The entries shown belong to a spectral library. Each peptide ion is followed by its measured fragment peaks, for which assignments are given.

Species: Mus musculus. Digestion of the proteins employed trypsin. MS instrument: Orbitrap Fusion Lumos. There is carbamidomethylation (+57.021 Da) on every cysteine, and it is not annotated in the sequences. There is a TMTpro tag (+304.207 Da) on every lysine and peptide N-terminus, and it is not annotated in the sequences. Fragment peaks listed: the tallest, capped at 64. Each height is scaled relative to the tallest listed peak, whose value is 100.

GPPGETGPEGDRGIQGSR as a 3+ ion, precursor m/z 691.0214
2071.04 <100> parent
230.17 <17>
1913.92 <16>
1916.92 <10>
305.21 <9> tag ion
1130.59 <7>
1897.90 <7>
175.12 <6> y1
673.42 <6>
773.44 <6> y7
1284.71 <5>
770.41 <5>
362.24 <5> b1
617.33 <5> y6
1147.60 <5>
1692.79 <4> y17-NH3
1709.81 <4> y17
652.37 <4>
1329.65 <4> y13
1910.91 <4>
1595.73 <3> y16-NH3
1126.58 <3>
928.46 <3> y9-NH3
110.07 <3>
1211.57 <2> y12-NH3
388.29 <2>
1128.59 <2>
756.41 <2> y7-NH3
742.40 <2> b5
1612.76 <2> y16
1154.55 <2> y11-NH3
173.15 <2>
516.31 <2>
1312.62 <2> y13-NH3
1841.88 <2>
945.48 <2> y9
376.25 <2>
451.32 <2>
1111.56 <2>
1766.84 <2>
158.09 <2> y1-NH3
381.18 <2> int PPGE
613.36 <2> b4
562.31 <2>
642.37 <2>
1649.78 <1>
1941.91 <1>
232.18 <1>
1498.68 <1> y15-NH3
321.21 <1>
575.37 <1>
586.33 <1>
562.35 <1>
228.15 <1>
795.40 <1>
323.22 <1>
387.15 <1>
155.08 <1>
1057.50 <1> y10-NH3
447.23 <1> y4
433.27 <1>
319.17 <1> y3
462.19 <1>
449.30 <1>
Probability correct: 99%

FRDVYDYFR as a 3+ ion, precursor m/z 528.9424
618.41 <100>
505.33 <87>
546.36 <72>
550.39 <61>
451.32 <60>
433.27 <53>
120.08 <46> immonium F
1427.69 <36>
485.25 <33> y3
1100.57 <31> b6
808.45 <29>
406.26 <26>
693.42 <26>
936.51 <24>
1584.81 <19> parent
731.50 <18>
1424.68 <18>
198.09 <17>
175.12 <17> y1
136.08 <16> immonium Y
590.42 <13>
763.34 <13> y5
305.21 <13> tag ion
940.43 <13>
944.45 <13>
263.10 <12>
230.17 <11>
1410.66 <11>
181.06 <11>
222.09 <11>
617.41 <11>
862.41 <10> y6
309.12 <10>
649.46 <10>
977.43 <10> y7
706.38 <9> b3-NH3
487.32 <9>
504.33 <8>
600.28 <8> y4
244.09 <8>
477.34 <8>
518.36 <8>
292.09 <7>
825.48 <6>
1407.65 <6>
305.16 <6> y2-NH3
153.07 <6>
1453.68 <6>
180.08 <5>
158.09 <5> y1-NH3
665.43 <5>
723.41 <5> b3
908.51 <5>
971.44 <4>
943.44 <4>
452.28 <4> b1
461.30 <4>
1116.51 <4> y8-NH3
405.28 <4>
215.14 <4>
159.09 <4>
226.08 <4>
1225.58 <4>
388.29 <4>
Probability correct: 99%

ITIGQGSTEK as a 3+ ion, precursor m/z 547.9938
451.32 <100> y1
519.35 <75> b2
246.16 <75>
1484.84 <55>
418.30 <37> b1
1330.72 <35>
632.43 <35> b3
305.21 <34> tag ion
580.36 <33> y2
230.17 <30>
689.45 <29> b4
388.29 <24>
501.33 <24> b2-H2O
681.41 <18> y3
175.12 <18>
1239.68 <17>
1326.70 <16>
706.44 <14>
614.42 <13> b3-H2O
136.08 <13>
1395.81 <13>
1640.96 <12>
581.32 <12>
323.22 <12>
110.07 <12>
186.09 <11> int GQ
390.30 <11> a1
825.46 <11> y5
803.49 <11>
1309.69 <11>
515.26 <11>
562.35 <10> y2-H2O
1126.71 <10>
647.37 <9>
971.59 <8>
604.43 <8> a3
817.51 <8> b5
1465.81 <8>
732.42 <8>
1328.71 <7>
817.44 <7>
1322.69 <7>
226.08 <7>
357.14 <7>
468.28 <6>
158.09 <6> int GQ-CO
768.44 <6> y4
874.53 <6> b6
120.08 <6>
281.68 <6> y2-H2O²⁺
475.32 <6>
694.41 <6>
1313.70 <6>
232.18 <5>
530.32 <5>
609.39 <5>
1320.69 <5>
461.30 <5>
522.36 <5>
155.08 <5>
169.06 <5>
229.13 <5>
244.09 <4>
420.24 <4>
Probability correct: 99%